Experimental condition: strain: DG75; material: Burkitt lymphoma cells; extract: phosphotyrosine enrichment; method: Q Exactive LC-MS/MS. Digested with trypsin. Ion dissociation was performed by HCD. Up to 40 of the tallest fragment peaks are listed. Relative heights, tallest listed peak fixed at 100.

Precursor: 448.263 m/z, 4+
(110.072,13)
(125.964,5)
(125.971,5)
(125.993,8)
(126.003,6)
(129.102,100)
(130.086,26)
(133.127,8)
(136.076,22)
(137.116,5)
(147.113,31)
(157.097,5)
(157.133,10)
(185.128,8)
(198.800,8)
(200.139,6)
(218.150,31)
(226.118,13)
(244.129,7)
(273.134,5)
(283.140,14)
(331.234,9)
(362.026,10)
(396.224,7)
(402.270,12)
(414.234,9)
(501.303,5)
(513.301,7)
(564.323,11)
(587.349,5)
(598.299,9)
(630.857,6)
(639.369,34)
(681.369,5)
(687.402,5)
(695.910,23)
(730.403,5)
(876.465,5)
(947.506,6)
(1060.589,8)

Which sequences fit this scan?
{"VGDKIATRKAYGQALAK": 0.99}

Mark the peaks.
129.10 a2; 130.09 y1-NH3; 136.08 immonium Y; 147.11 y1; 157.10 b2; 157.13 IA-CO internal; 185.13 IA internal; 200.14 y2-H2O; 218.15 y2; 244.13 a3; 331.23 y3; 402.27 y4; 414.23 GDKI internal; 513.30 b5; 564.32 y16+++; 587.35 y6; 630.86 b12++; 639.37 y12++; 687.40 y13-NH3++; 695.91 y13++; 730.40 b14++

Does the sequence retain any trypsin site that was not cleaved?
Yes, 3; the enzyme did not cut after K4, R8 and K9.

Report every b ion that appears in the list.
b2, b5, b12 and b14.

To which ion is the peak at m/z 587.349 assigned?
The m/z 587.349 peak is y6, meaning the last 6 residues (GQALAK), charge 1+.

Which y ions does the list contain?
y1, y2, y3, y4, y6, y12, y13 and y16.